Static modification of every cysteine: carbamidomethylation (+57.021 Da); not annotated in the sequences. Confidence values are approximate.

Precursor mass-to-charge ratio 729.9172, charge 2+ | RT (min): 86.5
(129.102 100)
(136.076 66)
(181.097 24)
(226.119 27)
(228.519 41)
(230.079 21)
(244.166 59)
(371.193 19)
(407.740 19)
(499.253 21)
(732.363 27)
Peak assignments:
* 244.17 = y2 +PK
* 129.10 = y1-H2O
* 732.36 = y6-NH3
* 136.08 = immonium Y
Leading candidate: KVQIQIDYVQPK - toss-up
Neutral mass: 1457.820 Da

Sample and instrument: The biological source of the sample is Caenorhabditis elegans. Recorded for this sample: material: whole animals, neuronal proteins labelled by TurboID; genotype: pkc-1(nj3) loss of function; pan-neuronal TurboID; time: young adult; extract: streptavidin-enriched proteins, total peptides. Enzyme used for proteolysis: trypsin. The instrument was Q Exactive HF, and the fragmentation method was HCD.